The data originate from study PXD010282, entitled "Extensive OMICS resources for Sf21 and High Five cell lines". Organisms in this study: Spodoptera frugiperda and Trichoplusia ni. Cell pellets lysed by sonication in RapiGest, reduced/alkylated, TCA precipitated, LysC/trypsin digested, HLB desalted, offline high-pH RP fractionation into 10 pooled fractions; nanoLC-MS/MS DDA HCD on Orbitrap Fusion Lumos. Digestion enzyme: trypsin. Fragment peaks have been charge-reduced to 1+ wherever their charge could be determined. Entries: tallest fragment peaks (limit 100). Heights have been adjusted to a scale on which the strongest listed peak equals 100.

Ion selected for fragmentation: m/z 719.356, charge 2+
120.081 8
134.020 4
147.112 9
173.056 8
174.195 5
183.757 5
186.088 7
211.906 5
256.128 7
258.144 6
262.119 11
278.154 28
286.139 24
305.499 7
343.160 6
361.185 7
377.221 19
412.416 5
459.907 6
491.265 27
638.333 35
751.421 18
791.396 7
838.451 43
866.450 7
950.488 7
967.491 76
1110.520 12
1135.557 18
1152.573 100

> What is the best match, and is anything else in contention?
DGLGQESLFNVMK
Certainty: confident

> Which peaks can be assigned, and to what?
147.112 [y1]; 278.154 [y2]; 377.221 [y3]; 491.265 [y4]; 638.333 [y5]; 751.421 [y6]; 838.451 [y7]; 967.491 [y8]; 1152.573 [y10]; 173.056 [b2]; 286.139 [b3]; 343.160 [b4]; 1135.557 [y10-NH3]; 258.144 [a3]; 186.088 [internal GQ]; 262.119 [internal FN]; 361.185 [internal FNV]; 120.081 [immonium F]

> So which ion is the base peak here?
The m/z 1152.573 peak is y10, meaning the last 10 residues (GQESLFNVMK), charge 1+.

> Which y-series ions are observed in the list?
y1, y2, y3, y4, y5, y6, y7, y8 and y10.

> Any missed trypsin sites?
Count: 0.